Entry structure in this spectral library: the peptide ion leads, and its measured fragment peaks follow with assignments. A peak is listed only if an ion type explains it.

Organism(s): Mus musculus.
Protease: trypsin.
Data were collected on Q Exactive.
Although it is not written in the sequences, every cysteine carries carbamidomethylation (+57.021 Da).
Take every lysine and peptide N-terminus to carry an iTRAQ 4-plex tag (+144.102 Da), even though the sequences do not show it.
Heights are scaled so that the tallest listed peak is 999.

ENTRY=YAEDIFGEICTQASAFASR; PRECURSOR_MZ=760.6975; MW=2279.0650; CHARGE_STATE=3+
m/z              интенсивность    отнесение
==================================================
1211.581         71               y11
1098.498         245              y10
1069.495         309              b8
940.454          220              b7
938.469          261              y9
883.435          179              b6
837.421          203              y8
820.396          86               y8-17
819.410          54               y8-18
736.364          568              b5
709.363          351              y7
708.367          81               a5
638.325          308              y6
623.279          999              b4
551.296          114              y5
508.252          113              b3
480.256          170              y4
334.139          58               internal FGE
333.188          99               y3
308.174          122              b1
262.151          69               y2
245.124          62               y2-17
230.113          48               internal TQ
212.103          62               internal TQ-18
187.071          96               internal GE
175.119          224              y1
145.108          107              whole tag
136.076          126              immonium Y
133.043          137              immonium C(cam)
120.081          404              immonium F
102.055          76               immonium E
101.071          64               immonium Q
Reliability: secure, 99%

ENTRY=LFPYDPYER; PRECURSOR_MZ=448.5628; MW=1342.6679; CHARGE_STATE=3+
m/z              интенсивность    отнесение
==================================================
564.277          999              y4
547.252          119              y4-17
467.225          501              y3
450.198          85               y3-17
405.262          502              b2
390.166          52               internal PYE
376.150          104              internal PYD
304.161          176              y2
287.135          88               y2-17
282.642          166              y4^2
258.193          358              b1
230.198          102              a1
175.119          657              y1
158.092          100              y1-17
145.108          278              whole tag
136.076          491              immonium Y
120.081          379              immonium F
102.055          54               immonium E
Reliability: secure, 99%

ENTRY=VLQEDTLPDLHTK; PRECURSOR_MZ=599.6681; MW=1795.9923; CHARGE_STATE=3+
m/z              интенсивность    отнесение
==================================================
925.515          78               b7-18
854.486          457              y6
836.476          115              y6-18
830.439          329              b6
812.428          369              b6-18
802.444          57               a6
757.434          120              y5
729.391          597              b5
642.406          278              y4
624.395          61               y4-18
614.365          272              b4
586.369          65               a4
529.322          419              y3
511.311          163              y3-18
485.321          410              b3
463.230          74               internal PDLH
457.326          81               a3
427.746          256              y6^2
418.742          94               y6-18^2
392.263          999              y2
374.252          91               y2-18
357.262          210              b2
326.171          89               internal LPD
321.706          111              y4^2
312.701          108              y4-18^2
291.215          844              y1
265.164          259              y3^2
256.159          176              y3-18^2
251.150          126              internal LH
244.178          224              b1
242.150          53               internal LQ
239.114          62               internal HT
223.155          51               internal LH-28
216.182          105              a1
213.087          303              internal PD
185.092          70               internal PD-28
145.108          468              whole tag
110.071          502              immonium H
Reliability: secure, 99%

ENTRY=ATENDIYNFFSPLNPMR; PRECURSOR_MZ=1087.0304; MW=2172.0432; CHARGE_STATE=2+
m/z              интенсивность    отнесение
==================================================
1727.808         45               y14
1498.746         130              y12
1385.663         170              y11
1222.602         104              y10
1108.557         75               y9
1065.496         62               b8
961.490          123              y8
951.453          74               b7
814.423          167              y7
788.389          187              b6
727.391          248              y6
710.364          46               y6-17
675.306          999              b5
658.282          97               b5-17
657.295          117              b5-18
560.279          185              b4
500.227          133              y4-17
446.236          163              b3
428.226          61               b3-18
412.219          40               internal SPLN
403.212          230              y3
386.185          225              y3-17
325.187          96               internal PLN
317.193          68               b2
299.183          36               b2-18
289.199          50               a2
289.132          35               y2-17
278.113          72               internal YN
229.100          68               internal PM
216.145          230              b1
211.143          58               internal PL
201.105          72               internal PM-28
188.151          196              a1
185.091          39               internal SP
183.149          47               internal PL-28
175.119          186              y1
158.093          39               y1-17
145.109          129              whole tag
136.075          56               immonium Y
120.081          63               immonium F
Reliability: secure, 99%

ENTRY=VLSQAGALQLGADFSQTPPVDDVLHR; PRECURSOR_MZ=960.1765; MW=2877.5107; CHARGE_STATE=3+
m/z              интенсивность    отнесение
==================================================
1363.703         80               y12
1148.607         111              y10
1047.558         813              y9
1030.541         78               y9-17
1029.546         70               y9-18
1012.592         207              b9
950.504          390              y8
884.533          352              b8
853.451          113              y7
771.448          999              b7
754.381          162              y6
743.455          109              a7
700.411          581              b6
643.390          371              b5
639.358          401              y5
623.300          77               internal PPVDDV
572.352          291              b4
554.342          165              b4-18
524.330          408              y4
524.282          250              y9^2
524.235          110              internal PPVDD
475.755          95               y8^2
444.293          142              b3
426.286          105              b3-18
425.261          80               y3
409.208          77               internal PPVD
357.262          163              b2
357.176          86               internal LGAD
312.177          105              y2
295.152          80               y2-17
244.177          167              b1
244.093          100              internal GAD
242.150          167              internal LQ
235.108          113              internal FS
230.113          97               internal QT
216.182          74               a1
216.097          94               internal SQ
212.103          68               internal QT-18
197.128          92               internal PV
175.119          349              y1
169.133          124              internal PV-28
145.108          285              whole tag
120.081          247              immonium F
110.071          200              immonium H
101.071          96               immonium Q
Reliability: secure, 99%